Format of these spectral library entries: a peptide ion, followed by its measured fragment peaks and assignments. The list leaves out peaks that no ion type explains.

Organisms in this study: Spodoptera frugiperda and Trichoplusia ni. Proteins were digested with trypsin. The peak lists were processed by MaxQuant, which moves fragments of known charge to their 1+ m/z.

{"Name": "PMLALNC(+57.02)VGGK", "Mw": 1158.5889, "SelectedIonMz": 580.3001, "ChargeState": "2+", "data": [[931.502, 24, "y9"], [818.416, 29, "y8"], [747.379, 24, "y7"], [634.296, 21, "y6"], [520.256, 16, "y5"], [360.224, 16, "y4"], [342.183, 16, "b3"], [261.156, 32, "y3"], [229.100, 72, "b2"], [201.106, 100, "a2"], [187.107, 47, "y2-NH3"], [147.113, 47, "y1"], [130.086, 39, "y1-NH3"], [129.102, 61, "y1-H2O"]]}
Match probability: 99%

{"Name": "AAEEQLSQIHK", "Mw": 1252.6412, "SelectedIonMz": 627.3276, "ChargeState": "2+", "data": [[1093.559, 12, "y9-H2O"], [982.529, 20, "y8"], [836.467, 30, "y7-NH3"], [725.430, 38, "y6"], [612.346, 58, "y5"], [466.241, 13, "internal SQIH"], [397.256, 16, "y3"], [284.171, 60, "y2"], [266.161, 35, "y2-H2O"], [259.091, 17, "internal EE"], [258.108, 13, "internal EQ"], [251.150, 14, "internal IH"], [241.081, 22, "internal EE-H2O"], [240.097, 16, "internal EQ-H2O"], [216.098, 41, "internal SQ"], [201.087, 27, "internal AE"], [173.092, 17, "internal AE-CO"], [147.113, 74, "y1"], [143.081, 81, "b2"], [130.086, 52, "y1-NH3"], [129.102, 100, "y1-H2O"], [115.087, 62, "a2"], [110.071, 93, "imm H"]]}
Match probability: 99%

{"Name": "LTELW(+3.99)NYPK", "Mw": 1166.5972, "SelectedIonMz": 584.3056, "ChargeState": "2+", "data": [[1054.522, 29, "y8"], [953.469, 41, "y7"], [824.430, 51, "y6"], [711.344, 38, "y5"], [521.272, 31, "y4"], [418.208, 22, "internal LW(+3.99)N"], [407.229, 29, "y3"], [326.172, 24, "b3-H2O"], [305.124, 21, "internal W(+3.99)N"], [304.165, 20, "internal LW(+3.99)"], [244.165, 100, "y2"], [231.097, 27, "internal TE"], [226.154, 24, "y2-H2O"], [215.139, 52, "b2"], [203.102, 26, "internal TE-CO"], [197.128, 70, "b2-H2O"], [187.144, 84, "a2"], [147.113, 49, "y1"], [136.076, 67, "imm Y"], [130.086, 31, "y1-NH3"], [129.102, 75, "y1-H2O"]]}
Match probability: 90%

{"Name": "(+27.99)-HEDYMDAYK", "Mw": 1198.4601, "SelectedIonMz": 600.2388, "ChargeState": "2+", "data": [[410.132, 18, "b3"], [310.176, 12, "y2"], [166.061, 31, "b1"], [147.113, 51, "y1"], [136.076, 70, "imm Y"], [130.086, 33, "y1-NH3"], [129.102, 100, "y1-H2O"], [110.072, 45, "imm H"]]}
Match probability: 90%

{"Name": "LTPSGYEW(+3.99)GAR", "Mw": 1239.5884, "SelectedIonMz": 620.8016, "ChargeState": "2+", "data": [[1026.463, 97, "y9"], [929.411, 100, "y8"], [911.399, 11, "y8-H2O"], [842.379, 64, "y7"], [785.354, 12, "y6"], [493.253, 22, "y4"], [476.226, 13, "y4-NH3"], [303.178, 9, "y3"], [215.139, 23, "b2"], [197.129, 12, "b2-H2O"], [187.144, 32, "a2"], [185.092, 29, "internal PS"], [175.119, 33, "y1"], [157.097, 32, "internal PS-CO"], [136.076, 26, "imm Y"]]}
Match probability: 90%